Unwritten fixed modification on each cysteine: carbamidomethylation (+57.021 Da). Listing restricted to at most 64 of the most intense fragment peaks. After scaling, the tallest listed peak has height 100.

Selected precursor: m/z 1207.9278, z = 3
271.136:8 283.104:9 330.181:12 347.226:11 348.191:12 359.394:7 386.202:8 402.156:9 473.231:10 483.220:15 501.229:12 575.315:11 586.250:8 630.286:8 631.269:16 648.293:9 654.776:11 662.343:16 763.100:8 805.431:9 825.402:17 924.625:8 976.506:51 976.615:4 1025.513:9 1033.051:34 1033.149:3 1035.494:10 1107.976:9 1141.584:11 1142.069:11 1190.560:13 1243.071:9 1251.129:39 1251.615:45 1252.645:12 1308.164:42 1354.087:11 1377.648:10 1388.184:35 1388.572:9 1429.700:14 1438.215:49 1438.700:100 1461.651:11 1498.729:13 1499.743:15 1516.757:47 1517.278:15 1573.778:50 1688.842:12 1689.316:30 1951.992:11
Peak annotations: 347.226 is y(3) +ISK; 575.315 is y(5) +NN; 662.343 is y(6) +S; 825.402 is y(7) +Y; 1025.513 is y(9) +SL; 1498.729 is y(14); 1951.992 is y(18); 976.506 is y(18)++; 1033.051 is y(19)++ +L; 1251.129 is y(23)++; 1438.215 is y(26)++ +TCL; 348.191 is b(3) +FVT; 648.293 is b(6) +ENG; 1429.700 is y(26)-NH3++; 330.181 is b(3)-H2O; 630.286 is b(6)-H2O; 631.269 is b(6)-NH3; 271.136 is internal NGV; 1499.743 is y(14) M+1
Putative peptide: FVTENGVTCLGYTDLPSRLPTTSSSLYSNNISK - fairly high
Mods: only the fixed ones
Elemental formula: C157H249N41O55S
Calculated mass: 3620.7668 Da
Mass error: -1.5 ppm
Cleavages seen: 12 of 32
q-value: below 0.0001
From protein: NAD(P) transhydrogenase, mitochondrial (PHATRDRAFT_23552, B7GC36)
Organism: Phaeodactylum tricornutum
Precursor neutral mass: 3620.762 Da
Order not shown by the fragments: F1-T3, E4-G6, T8-L10, G11-D14, P16-L19, P20-S24, S25-L26, I31-K33

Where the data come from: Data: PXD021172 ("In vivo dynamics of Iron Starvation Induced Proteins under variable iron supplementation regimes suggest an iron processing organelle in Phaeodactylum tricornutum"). The sample was obtained from Phaeodactylum tricornutum. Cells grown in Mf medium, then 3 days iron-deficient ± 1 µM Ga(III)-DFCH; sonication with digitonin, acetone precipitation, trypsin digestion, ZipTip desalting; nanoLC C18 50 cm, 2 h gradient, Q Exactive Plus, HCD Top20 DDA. Recorded for this sample: material: cells. Proteolytic enzyme: trypsin. Data acquired on Q Exactive Plus.